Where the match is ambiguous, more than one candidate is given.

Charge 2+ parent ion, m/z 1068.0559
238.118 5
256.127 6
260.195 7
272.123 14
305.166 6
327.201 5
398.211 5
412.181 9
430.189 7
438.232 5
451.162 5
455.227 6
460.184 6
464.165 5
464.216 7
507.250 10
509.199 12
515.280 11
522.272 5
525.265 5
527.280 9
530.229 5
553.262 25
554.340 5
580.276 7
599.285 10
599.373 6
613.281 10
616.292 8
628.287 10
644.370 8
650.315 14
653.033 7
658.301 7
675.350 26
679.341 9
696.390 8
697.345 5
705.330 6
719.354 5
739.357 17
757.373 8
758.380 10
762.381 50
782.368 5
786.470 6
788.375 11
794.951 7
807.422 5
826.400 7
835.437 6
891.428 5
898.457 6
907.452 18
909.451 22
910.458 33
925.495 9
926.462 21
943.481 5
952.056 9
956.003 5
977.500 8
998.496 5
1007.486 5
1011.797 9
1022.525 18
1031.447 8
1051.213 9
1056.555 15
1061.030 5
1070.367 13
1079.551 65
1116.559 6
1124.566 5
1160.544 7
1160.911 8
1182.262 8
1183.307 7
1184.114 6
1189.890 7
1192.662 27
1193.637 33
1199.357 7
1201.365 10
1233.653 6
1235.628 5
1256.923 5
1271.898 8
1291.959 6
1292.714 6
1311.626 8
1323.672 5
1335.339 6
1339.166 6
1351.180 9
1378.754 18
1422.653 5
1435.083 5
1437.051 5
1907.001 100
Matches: {"DLPSSASVSVLGLFSPAMASAK": "90%"}
Formula: C94H155N23O31S
Monoisotopic mass: 2134.0980 Da
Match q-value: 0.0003
From protein: Thioredoxin domain-containing protein 16 (Txndc16, Q7TN22)
Residues the ladder does not order: D1-L2, P3-S7, S9-V10, P16-A17, M18-K22
Peak identities: {"238.118": "SPA-H2O internal", "256.127": "SPA internal", "272.123": "PSS internal", "507.250": "y5", "553.262": "b6-H2O", "658.301": "b7", "675.350": "y7", "739.357": "b8-H2O", "757.373": "b8", "762.381": "y8", "826.400": "b9-H2O", "891.428": "y9-H2O", "909.451": "y9", "943.481": "b10", "1022.525": "y10", "1056.555": "b11", "1079.551": "y11", "1192.662": "y12", "1378.754": "y14", "1907.001": "y20"}

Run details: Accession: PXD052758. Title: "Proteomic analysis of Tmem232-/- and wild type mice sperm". The sample was obtained from Mus musculus. The sample: material: sperm from caudal epididymis; time: 8 weeks old; multiplexed genotypes: Tmem232 knockout and wild type. Protease for the digest: trypsin. Analysis was carried out on timsTOF Pro. Fragment peaks have been charge-reduced to 1+ wherever their charge could be determined.